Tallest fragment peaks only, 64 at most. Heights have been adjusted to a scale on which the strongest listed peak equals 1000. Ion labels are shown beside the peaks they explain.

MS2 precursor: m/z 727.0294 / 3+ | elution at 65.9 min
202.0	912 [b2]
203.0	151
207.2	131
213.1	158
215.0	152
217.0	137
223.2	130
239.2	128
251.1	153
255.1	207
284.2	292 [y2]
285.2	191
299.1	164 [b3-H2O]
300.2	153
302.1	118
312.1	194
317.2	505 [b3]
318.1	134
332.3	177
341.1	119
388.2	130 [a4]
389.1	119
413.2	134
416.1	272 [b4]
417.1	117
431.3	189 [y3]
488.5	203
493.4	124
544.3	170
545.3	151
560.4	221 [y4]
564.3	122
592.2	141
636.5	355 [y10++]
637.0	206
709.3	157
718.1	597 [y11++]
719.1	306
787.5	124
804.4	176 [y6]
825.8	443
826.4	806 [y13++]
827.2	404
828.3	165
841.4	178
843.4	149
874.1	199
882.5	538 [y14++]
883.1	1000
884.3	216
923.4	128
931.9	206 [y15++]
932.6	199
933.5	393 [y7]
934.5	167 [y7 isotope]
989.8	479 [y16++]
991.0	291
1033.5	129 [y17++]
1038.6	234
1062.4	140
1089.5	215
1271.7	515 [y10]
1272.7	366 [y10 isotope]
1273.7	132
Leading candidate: NSDVISEYPLKEMLEFHK (prob. 99%)
PTMs: none; Elemental formula: C98H151N23O31S; Theoretical neutral mass: 2178.0667 Da; Explained intensity: 46%; Bond coverage: 12 of 17; Source protein: Mannose-1-phosphate guanylyltransferase 1 (CYT1, O22287); Position in protein: 109-126; Observed mass: 2178.066 Da

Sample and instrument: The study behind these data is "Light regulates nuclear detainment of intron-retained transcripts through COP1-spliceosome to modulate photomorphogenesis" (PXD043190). The sample is from Arabidopsis thaliana. Experimental condition: genotype: DCS5 overexpression (YFP tag); treatment: immunoprecipitation bait DCS5 (YFP tag). The proteins had been digested by trypsin. Fragment spectra were generated by HCD and measured on Orbitrap Fusion. Low-resolution MS/MS; allow 0.5 m/z on fragment masses.